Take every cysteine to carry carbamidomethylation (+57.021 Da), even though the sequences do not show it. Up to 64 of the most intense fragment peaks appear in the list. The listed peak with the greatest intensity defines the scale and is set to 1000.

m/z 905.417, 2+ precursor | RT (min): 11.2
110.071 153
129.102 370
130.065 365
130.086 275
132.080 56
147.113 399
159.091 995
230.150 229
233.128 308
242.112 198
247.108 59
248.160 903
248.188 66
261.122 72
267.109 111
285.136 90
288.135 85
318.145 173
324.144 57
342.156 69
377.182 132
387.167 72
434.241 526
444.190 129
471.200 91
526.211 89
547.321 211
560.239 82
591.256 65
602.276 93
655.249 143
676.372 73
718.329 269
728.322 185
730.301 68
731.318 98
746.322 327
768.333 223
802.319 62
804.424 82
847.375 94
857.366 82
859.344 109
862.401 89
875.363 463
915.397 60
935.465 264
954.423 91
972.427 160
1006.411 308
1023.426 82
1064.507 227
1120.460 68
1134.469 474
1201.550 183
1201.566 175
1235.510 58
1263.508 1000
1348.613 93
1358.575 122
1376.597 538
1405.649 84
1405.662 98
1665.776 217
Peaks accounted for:
110.071,Imm-H
129.102,y1-H2O
130.086,y1-NH3
147.113,y1
159.091,Imm-W
230.150,y2-H2O
233.128,PY-CO internal
242.112,b3
248.160,y2
261.122,PY internal
267.109,HE internal
285.136,FH internal
288.135,WT internal
318.145,GPY internal
342.156,GFH internal
387.167,b4-H2O
434.241,y3
444.190,b5-H2O
471.200,GFHE internal
526.211,HEMQ internal
547.321,y4
591.256,b6-H2O
602.276,PYGFH internal
676.372,y5
718.329,a7
728.322,b7-H2O
731.318,PYGFHE internal
746.322,b7
804.424,y6
847.375,a8
857.366,b8-H2O
875.363,b8
935.465,y7
1006.411,b9
1064.507,y8
1134.469,b10
1201.566,y9
1235.510,a11
1263.508,b11
1348.613,y10
1358.575,b12-H2O
1376.597,b12
1405.662,y11
1665.776,y13
Proposed sequence: SGPYGFHEMQELWTK
Match probability: 99%
Molecular formula: C83H116N20O24S
Intensity explained: 83%
Backbone bonds with an ion: 13 of 14

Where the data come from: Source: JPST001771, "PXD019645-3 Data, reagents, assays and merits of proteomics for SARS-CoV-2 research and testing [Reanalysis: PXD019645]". Digestion protease: trypsin. The measurements were made on Orbitrap Fusion Lumos.